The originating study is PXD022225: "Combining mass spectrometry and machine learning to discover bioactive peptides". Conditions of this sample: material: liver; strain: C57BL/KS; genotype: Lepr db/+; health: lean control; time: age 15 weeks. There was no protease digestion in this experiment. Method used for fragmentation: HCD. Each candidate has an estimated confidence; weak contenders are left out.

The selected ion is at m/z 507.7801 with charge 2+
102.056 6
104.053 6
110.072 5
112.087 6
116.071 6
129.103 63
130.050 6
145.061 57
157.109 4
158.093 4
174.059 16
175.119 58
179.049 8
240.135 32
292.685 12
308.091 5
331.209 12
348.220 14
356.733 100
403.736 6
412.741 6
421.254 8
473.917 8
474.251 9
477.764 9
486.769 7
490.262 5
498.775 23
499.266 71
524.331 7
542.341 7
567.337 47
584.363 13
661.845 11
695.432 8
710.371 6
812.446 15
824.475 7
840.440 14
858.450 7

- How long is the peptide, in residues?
  It contains 8 residues.

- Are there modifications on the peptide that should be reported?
  Yes (acetylation on the N-terminus).

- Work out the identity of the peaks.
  {"175.119": "y(1) +R", "331.209": "y(3) +GV", "584.363": "y(5) +PR", "292.685": "y(5)^2+", "356.733": "y(6)^2+ +K", "421.254": "y(7)^2+ +E", "174.059": "b(1) +[Acetyl]-M", "840.440": "b(7)", "157.109": "y(1)-18", "158.093": "y(1)-17", "567.337": "y(5)-17", "695.432": "y(6)-17", "348.220": "y(6)-17^2+", "824.475": "y(7)-17", "412.741": "y(7)-17^2+", "812.446": "a(7)", "498.775": "p-18^2+", "499.266": "p-17^2+", "102.056": "imm E", "104.053": "imm M", "112.087": "imm R-17"}

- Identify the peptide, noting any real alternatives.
  [Acetyl]-MEKPRGVR
Match probability: 99%
Competing matches: none found

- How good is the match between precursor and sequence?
  m/z calculated: 507.7793. Resulting error: +1.6 ppm.

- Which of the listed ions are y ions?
  y1, y3, y5, y6 and y7.